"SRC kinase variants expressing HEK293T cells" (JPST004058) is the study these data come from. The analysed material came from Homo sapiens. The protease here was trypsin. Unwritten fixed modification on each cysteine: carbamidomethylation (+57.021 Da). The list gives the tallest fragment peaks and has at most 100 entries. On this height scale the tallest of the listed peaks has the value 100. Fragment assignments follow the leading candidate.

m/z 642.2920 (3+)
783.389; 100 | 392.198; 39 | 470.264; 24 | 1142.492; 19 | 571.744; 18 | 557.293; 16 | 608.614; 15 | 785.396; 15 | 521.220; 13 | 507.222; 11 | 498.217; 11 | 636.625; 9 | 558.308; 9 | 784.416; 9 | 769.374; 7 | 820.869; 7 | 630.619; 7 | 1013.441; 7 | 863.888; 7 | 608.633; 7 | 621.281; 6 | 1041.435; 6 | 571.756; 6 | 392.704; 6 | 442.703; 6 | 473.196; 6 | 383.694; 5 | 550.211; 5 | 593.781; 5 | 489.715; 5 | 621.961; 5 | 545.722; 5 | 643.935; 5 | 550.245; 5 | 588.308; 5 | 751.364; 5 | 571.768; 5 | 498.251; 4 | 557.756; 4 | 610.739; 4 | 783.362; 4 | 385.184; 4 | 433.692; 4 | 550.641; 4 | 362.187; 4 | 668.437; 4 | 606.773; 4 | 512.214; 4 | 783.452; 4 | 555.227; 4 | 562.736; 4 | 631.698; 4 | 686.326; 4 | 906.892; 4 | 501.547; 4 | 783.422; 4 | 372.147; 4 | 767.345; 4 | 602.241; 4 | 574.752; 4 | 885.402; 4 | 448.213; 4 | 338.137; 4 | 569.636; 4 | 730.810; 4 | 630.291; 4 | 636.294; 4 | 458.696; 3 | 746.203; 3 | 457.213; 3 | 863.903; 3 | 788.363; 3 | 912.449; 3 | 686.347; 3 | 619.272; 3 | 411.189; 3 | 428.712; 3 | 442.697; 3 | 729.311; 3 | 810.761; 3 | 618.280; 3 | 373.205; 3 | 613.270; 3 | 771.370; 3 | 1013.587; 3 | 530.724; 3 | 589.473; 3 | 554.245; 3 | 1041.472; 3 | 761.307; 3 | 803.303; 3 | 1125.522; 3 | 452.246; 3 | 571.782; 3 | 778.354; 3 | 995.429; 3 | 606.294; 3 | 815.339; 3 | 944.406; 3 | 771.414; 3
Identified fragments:
y3: 373.205
y4: 470.264
y5: 557.293
y6: 686.326
y7: 783.389
y7++: 392.198
y9: 1041.472
y15++: 863.888
y16+++: 608.614
b7: 769.374
b7++: 385.184
b8++: 442.703
b9: 1013.441
b9++: 507.222
b10: 1142.492
b10++: 571.744
y4-H2O: 452.246
y8-NH3++: 448.213
b7-H2O: 751.364
b8-H2O++: 433.692
b9-H2O: 995.429
b9-H2O++: 498.217
b10-H2O++: 562.736
p-H2O+++: 636.294
p-NH3+++: 636.625
int. PESP: 411.189
Rank 1: TPSPKEEDEEPESPPEK
Confidence: very high
Other contenders: nothing close
Chemical formula: C81H125N19O35
Calculated monoisotopic mass: 1923.8585 Da
Error: -2.3 ppm
Bonds covered: 10 of 16
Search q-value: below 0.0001
Protein match: Nuclear ubiquitous casein and cyclin-dependent kinase substrate 1 (NUCKS1, Q9H1E3)
Protein positions: 202-218
Protein's organism: Homo sapiens
Observed mass: 1923.854 Da
Order taken from the database: S3-E7, P15-K17